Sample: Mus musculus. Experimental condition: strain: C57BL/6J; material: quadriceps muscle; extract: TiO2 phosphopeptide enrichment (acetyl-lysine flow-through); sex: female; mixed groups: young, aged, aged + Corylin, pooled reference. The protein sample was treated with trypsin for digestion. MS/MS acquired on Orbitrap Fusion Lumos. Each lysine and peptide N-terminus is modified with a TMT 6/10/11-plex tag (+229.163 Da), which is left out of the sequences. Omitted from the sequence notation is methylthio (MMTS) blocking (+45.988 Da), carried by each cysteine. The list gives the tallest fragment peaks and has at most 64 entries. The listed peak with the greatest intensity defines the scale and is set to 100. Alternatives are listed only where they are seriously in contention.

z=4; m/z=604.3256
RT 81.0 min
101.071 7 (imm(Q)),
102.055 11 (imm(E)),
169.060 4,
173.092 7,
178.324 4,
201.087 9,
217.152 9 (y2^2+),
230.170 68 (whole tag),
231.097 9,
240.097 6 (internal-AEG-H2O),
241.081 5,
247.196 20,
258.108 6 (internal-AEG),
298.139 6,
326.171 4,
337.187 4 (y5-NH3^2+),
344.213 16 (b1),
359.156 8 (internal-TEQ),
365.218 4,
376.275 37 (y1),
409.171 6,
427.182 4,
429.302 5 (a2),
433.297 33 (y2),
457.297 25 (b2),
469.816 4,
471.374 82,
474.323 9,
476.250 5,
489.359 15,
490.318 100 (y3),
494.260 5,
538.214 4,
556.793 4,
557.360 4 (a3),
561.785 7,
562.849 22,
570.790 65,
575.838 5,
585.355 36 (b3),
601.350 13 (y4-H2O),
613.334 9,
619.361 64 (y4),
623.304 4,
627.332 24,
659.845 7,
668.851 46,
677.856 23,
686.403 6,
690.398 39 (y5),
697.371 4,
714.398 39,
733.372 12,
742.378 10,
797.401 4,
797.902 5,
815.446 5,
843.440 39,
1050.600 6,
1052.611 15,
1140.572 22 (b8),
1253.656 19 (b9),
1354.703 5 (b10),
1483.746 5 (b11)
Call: NLQQ(-nh3)EISDLTEQIAEGGK (tentative) / NLQEQ(-nh3)ISDLTEQIAEGGK (speculative)
The order of two neighbouring residues is in doubt.